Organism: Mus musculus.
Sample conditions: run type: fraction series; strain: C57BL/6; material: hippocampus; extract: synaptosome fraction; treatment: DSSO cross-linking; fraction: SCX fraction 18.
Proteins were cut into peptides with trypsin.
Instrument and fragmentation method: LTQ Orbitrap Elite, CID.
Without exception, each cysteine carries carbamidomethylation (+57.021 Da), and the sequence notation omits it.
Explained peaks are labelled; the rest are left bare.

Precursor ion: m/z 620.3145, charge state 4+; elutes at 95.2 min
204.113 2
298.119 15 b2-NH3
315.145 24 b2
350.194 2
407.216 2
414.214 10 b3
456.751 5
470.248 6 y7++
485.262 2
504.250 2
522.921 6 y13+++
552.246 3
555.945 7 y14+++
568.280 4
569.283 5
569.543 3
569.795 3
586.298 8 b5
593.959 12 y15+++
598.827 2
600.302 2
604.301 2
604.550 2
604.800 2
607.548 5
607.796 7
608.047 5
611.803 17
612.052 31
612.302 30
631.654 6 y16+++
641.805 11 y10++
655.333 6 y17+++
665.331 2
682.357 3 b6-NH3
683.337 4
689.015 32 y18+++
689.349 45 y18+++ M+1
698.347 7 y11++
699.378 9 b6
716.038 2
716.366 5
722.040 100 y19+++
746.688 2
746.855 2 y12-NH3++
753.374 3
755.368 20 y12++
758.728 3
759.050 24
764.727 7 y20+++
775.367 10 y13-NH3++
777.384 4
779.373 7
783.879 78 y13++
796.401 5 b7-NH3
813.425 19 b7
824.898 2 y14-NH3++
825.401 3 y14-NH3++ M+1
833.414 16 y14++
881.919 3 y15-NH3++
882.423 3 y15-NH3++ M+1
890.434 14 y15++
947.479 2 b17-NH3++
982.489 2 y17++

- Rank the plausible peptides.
  #1 WQVTAINVGNINNDKKDETYR [very high, 99%]

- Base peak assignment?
  At m/z 722.040 the ion is y19+++, which denotes the last 19 residues (VTAINVGNINNDKKDETYR), charge 3+.

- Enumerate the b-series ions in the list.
  b2, b3, b5, b6 and b7.